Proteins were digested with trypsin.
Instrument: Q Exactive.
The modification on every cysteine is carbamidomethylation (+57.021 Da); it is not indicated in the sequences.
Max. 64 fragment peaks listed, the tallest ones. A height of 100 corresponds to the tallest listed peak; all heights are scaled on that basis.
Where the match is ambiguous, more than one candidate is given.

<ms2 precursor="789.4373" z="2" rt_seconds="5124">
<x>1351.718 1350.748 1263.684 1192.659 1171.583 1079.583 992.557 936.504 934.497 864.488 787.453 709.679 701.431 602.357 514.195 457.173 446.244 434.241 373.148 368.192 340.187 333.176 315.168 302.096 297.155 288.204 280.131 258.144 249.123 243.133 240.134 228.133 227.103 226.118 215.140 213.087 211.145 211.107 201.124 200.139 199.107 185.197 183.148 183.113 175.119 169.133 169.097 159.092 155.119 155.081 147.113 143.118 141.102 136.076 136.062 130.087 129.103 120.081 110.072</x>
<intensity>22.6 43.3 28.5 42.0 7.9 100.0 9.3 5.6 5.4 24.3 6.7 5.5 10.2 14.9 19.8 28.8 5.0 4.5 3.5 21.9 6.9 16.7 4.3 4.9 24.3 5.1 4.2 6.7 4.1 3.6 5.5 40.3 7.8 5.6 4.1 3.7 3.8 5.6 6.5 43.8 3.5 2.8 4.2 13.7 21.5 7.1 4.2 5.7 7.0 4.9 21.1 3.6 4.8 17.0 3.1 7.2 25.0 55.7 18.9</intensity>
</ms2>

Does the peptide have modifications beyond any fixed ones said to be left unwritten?
No, none to report.

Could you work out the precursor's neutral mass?
1576.860 Da [(m/z − 1.00728) × 2].

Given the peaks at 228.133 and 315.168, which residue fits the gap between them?
A residue mass of 87.032, that of serine (S), matches the observed gap of 87.035.

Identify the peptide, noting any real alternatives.
NLSAISQYVNLSLR (99%)

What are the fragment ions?
175.119 y1, 288.204 y2, 602.357 y5, 701.431 y6, 864.488 y7, 992.557 y8, 1079.583 y9, 1192.659 y10, 1263.684 y11, 1350.748 y12, 228.133 b2, 315.168 b3, 211.107 b2-NH3, 297.155 b3-H2O, 368.192 b4-H2O, 200.139 a2, 183.113 int LS-H2O, 201.124 int LS, 136.076 immonium Y